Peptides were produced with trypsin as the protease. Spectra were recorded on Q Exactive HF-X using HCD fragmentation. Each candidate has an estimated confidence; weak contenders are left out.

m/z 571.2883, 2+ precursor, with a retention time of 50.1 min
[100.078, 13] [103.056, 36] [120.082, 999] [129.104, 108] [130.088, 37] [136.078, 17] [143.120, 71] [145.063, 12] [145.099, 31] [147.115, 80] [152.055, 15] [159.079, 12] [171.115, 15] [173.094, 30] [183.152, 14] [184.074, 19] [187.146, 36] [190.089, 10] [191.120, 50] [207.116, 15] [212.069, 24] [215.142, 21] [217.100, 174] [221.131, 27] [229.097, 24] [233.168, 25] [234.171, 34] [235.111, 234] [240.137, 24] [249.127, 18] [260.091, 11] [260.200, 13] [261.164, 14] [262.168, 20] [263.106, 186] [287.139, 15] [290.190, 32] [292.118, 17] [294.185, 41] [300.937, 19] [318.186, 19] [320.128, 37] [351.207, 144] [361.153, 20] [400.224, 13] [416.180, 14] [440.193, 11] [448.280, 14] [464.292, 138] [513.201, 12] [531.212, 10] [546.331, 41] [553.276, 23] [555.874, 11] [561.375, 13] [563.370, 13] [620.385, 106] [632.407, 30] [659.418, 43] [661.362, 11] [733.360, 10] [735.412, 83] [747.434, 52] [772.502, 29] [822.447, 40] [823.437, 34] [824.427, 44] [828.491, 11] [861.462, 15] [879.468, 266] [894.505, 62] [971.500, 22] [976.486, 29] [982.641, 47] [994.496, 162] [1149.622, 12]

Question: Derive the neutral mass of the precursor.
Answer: 1140.562 Da. Working: subtract the proton mass 1.00728 from the m/z, then multiply by 2.

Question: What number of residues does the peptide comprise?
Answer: Peptide length = 11 residues.

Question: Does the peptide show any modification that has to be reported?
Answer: None.

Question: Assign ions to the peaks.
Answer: y1 = 147.115; y2 = 294.185; y3 = 351.207; y4 = 464.292; y6 = 620.385; y7 = 735.412; y8 = 822.447; y9 = 879.468; y10 = 994.496; b2 = 263.106; b3 = 320.128; y1-H2O = 129.104; y1-NH3 = 130.088; y5-NH3 = 546.331; y9-H2O = 861.462; y10-H2O = 976.486; a2 = 235.111; int(LG-CO) = 143.120; int(GS) = 145.063; int(LG) = 171.115; int(DGS) = 260.091; int(LGF) = 318.186; immonium F = 120.082

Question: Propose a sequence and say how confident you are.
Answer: FDGSDGVLGFK
Reliability: almost certain, 99%
Runners-up: none found

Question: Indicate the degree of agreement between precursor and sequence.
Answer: The m/z calculates to 571.2798, so the error is +14.8 ppm.

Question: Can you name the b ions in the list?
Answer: b2 and b3.

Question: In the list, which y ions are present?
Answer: y1, y2, y3, y4, y6, y7, y8, y9 and y10.